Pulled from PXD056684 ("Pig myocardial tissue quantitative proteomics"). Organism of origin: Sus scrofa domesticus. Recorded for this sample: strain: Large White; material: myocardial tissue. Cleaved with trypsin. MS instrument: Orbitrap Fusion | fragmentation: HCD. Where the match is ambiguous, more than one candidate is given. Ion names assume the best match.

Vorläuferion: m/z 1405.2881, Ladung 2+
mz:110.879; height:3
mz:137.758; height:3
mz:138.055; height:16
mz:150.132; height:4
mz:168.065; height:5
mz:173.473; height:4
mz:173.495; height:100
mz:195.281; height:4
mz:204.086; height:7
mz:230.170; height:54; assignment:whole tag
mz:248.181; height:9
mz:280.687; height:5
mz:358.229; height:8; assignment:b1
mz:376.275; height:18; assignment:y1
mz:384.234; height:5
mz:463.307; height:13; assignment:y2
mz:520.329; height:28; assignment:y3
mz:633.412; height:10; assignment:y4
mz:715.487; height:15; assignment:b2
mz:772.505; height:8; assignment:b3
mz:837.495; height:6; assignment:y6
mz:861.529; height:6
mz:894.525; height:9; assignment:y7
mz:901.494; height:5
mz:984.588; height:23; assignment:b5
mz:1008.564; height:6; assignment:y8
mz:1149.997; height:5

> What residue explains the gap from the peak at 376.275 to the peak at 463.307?
Taking the difference yields 87.032, in agreement with serine (S), residue mass 87.032.

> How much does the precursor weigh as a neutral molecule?
Result 2808.562 Da; calc: (m/z − 1.00728) × 2.

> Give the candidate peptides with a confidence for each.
{"[+229.1629]-QK[+229.1629]GPDFLVTEVENGGFLGSK[+229.1629]": "high"}